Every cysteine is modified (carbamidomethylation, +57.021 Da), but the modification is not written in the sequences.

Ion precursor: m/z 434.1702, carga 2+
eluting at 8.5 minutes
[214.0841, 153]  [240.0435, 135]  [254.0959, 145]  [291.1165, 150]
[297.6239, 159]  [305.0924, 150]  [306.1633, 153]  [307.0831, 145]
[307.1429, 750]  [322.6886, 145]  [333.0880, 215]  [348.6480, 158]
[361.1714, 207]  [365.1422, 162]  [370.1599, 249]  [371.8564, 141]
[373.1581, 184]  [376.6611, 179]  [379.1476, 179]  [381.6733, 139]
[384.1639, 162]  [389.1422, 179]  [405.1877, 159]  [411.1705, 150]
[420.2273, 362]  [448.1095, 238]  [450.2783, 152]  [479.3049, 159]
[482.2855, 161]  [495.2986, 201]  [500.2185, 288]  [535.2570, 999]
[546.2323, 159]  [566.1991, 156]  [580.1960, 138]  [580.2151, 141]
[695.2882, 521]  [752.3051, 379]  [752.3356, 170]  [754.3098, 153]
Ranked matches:
1. DGCDICK	98%
Mods: only the fixed ones
Monoisotopic mass: 866.3262 Da
Mass error: -0.5 ppm
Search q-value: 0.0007
Observed mass: 866.326 Da
Order not shown by the fragments: C6-K7
Ion assignments:
- a3, 305.0924
- y2, 307.1429
- b3, 333.0880
- y6 2+, 376.6611
- y3, 420.2273
- b4, 448.1095
- y4, 535.2570
- y5, 695.2882
- y6, 752.3051

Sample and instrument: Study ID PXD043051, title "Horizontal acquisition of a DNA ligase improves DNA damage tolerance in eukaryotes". Biological source: Adineta vaga. Sample details: material: whole animal soluble protein extract. Proteins were cut into peptides with trypsin. The mass spectrometer used for acquisition was timsTOF Pro.